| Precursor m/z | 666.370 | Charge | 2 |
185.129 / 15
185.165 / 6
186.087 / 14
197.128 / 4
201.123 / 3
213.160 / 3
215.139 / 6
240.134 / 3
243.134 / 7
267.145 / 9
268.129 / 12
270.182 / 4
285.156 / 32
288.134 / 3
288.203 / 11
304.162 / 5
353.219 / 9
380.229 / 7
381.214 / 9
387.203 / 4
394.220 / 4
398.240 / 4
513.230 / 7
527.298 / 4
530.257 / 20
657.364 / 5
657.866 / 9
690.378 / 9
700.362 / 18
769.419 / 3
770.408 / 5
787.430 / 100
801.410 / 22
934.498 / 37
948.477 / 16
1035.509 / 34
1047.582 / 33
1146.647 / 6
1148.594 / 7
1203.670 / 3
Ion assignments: y2 +LR 288.203, y6 690.378, y7 +P 787.430, y7++ 394.220, y8 +F 934.498, y9 +L 1047.582, y10 +V 1146.647, y11 +G 1203.670, b2 +QG 186.087, b3 +V 285.156, b4 +L 398.240, y7-H2O 769.419, y7-NH3 770.408, b3-H2O 267.145, b3-NH3 268.129, b4-H2O 380.229, b4-NH3 381.214, b5-H2O 527.298, p-H2O++ 657.364, VL-CO internal 185.165, VL internal 213.160, EL-CO internal 215.139, EL internal 243.134, GVL internal 270.182
First choice: QGVLFPSVSELR, 0.99
Modifications: none
Chemical formula: C60H98N16O18
Calculated mass: 1330.7245 Da
Explained intensity: 65%
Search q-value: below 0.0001
Further peaks fit a co-eluting peptide: ALLSFTGIPEER/2 at m/z 666.86, with b2 185.129, y2 304.162, y4 530.257, y6 700.362, y7 801.410, y8 948.477, y9 1035.509, y10 1148.594

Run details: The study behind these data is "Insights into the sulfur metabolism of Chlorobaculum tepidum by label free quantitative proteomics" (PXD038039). Sampled organism(s): Chlorobaculum tepidum TLS. Conditions of this sample: material: whole cell lysate; time: 40 hours post incubation. The digestion used trypsin. MS2 fragmentation method: HCD.